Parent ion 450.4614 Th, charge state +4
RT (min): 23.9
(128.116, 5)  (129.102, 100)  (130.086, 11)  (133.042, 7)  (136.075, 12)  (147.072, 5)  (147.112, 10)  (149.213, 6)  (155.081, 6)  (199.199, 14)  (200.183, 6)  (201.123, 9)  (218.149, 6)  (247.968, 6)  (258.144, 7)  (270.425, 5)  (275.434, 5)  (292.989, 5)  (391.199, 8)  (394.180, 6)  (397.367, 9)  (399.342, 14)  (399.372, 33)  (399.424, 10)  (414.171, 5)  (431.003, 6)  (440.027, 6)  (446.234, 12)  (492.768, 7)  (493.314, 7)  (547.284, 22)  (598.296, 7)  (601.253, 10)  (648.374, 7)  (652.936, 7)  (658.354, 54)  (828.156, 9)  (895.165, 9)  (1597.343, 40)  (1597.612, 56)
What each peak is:
147.112,y1+ +K
218.149,y2+ +A
446.234,y4+ +NN
547.284,y5+ +T
391.199,b3+ +KFD
129.102,y1-H2O+
130.086,y1-NH3+
201.123,y2-NH3+
133.042,imm C(cam)
Leading candidate: KFDEKEDISC[Carbamidomethyl]TNNAK
P(correct): 0.90
Elemental formula: C74H119N21O29S
Calculated monoisotopic mass: 1797.8203 Da
Error: -2.1 ppm
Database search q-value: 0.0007
Observed mass: 1797.816 Da

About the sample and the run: The biological material was derived from Schistosoma mansoni. Sample conditions: material: esophageal fragment of adult worm; time: adult, 45 days after mouse infection. Cleavage enzyme: trypsin. Acquired on Q Exactive HF.